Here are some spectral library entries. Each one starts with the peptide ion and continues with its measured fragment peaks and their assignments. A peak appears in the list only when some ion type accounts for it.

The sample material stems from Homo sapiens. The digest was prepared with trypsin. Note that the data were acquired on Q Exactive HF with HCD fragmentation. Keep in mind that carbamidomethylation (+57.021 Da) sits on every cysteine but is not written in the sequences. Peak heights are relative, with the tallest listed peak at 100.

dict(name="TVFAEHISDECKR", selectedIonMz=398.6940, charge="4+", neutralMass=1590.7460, x=np.array([110.071, 120.081, 133.042, 158.092, 173.092, 173.128, 175.118, 183.112, 191.117, 201.086, 201.123, 219.112, 223.155, 232.125, 249.097, 251.149, 267.108, 287.640, 303.212, 320.134, 338.145, 338.180, 362.181, 380.192, 415.528, 451.226, 453.205, 454.217, 463.245, 485.214, 522.746, 574.274, 578.264, 587.267, 592.285, 622.786, 696.321, 707.310, 776.336, 794.343, 907.425]), RelativeIntensity=np.array([23, 100, 2, 1, 3, 95, 20, 2, 17, 1, 10, 9, 10, 7, 13, 8, 12, 8, 5, 4, 18, 1, 1, 4, 2, 2, 4, 3, 6, 5, 16, 2, 7, 4, 12, 14, 4, 7, 3, 38, 18]), ion=["immonium H", "immonium F", "immonium C(cam)", "y1-17", "internal AE-28", "a2", "y1", "b2-18", "internal FA-28", "internal AE", "b2", "internal FA", "internal HI-28", "y3^2+", "internal EH-18", "internal HI", "internal EH", "y4-18^2+", "y2", "internal AEH-18", "internal AEH", "internal HIS", "internal EHI-18", "internal EHI", "y10^3+", "internal AEHI", "internal HISD", "y7^2+", "y3", "internal FAEH", "y8^2+", "y4-18", "y9-18^2+", "y9^2+", "y4", "y10^2+", "y11^2+", "y5", "y6-18", "y6", "y7"])
Reliability: 99%